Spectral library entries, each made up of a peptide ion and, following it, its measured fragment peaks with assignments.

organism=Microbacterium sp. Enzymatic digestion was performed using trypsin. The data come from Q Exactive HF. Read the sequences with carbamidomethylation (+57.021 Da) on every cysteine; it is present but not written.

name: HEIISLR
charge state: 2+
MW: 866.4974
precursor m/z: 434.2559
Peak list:
m=86.0969 h=98 Imm-L/I, m=110.0716 h=1000 Imm-H, m=129.1021 h=146, m=157.1332 h=107
m=175.1186 h=127 y1+, m=239.1142 h=108 a2+, m=267.1082 h=190 b2+, m=302.5557 h=104
m=601.4002 h=350 y5+, m=730.4466 h=157 y6+
P(correct): 0.98

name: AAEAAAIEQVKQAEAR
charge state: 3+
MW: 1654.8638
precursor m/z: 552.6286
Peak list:
m=115.0872 h=698 a2+, m=143.0815 h=1000 b2+, m=201.0873 h=178 AE internal, m=213.3733 h=191
m=246.1557 h=340 y2+, m=272.1238 h=363 b3+, m=298.1400 h=186, m=574.2994 h=225 y5+
m=702.3871 h=278 y6+, m=788.4297 h=191, m=801.4630 h=199 y7+, m=929.5121 h=249 y8+
m=1004.5186 h=219, m=1005.5187 h=239, m=1058.5543 h=263 y9+
P(correct): 0.99